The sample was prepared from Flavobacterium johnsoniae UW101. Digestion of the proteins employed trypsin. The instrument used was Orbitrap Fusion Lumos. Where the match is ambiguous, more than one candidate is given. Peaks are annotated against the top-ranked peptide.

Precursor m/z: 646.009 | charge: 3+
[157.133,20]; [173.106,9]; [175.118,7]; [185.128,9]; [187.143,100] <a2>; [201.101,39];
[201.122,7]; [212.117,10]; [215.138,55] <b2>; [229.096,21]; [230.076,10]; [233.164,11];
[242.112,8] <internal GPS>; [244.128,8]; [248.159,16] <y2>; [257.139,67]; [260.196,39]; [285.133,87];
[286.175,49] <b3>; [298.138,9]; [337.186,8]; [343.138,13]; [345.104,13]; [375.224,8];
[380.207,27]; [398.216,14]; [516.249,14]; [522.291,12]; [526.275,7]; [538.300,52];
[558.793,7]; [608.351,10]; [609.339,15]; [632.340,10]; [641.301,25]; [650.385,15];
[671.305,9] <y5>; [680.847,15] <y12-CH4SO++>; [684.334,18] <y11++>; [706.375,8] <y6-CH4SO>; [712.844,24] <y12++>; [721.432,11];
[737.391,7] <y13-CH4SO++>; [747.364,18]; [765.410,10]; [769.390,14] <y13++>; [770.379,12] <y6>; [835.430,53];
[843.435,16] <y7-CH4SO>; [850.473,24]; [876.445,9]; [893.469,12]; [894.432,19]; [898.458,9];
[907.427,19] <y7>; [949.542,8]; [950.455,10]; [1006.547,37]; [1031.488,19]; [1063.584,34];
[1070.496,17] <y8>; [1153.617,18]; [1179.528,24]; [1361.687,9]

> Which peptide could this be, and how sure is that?
TLAIIGPSLYHVM(ox)FETK - 99%

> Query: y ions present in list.
y2, y5, y6, y7, y8, y11, y12 and y13.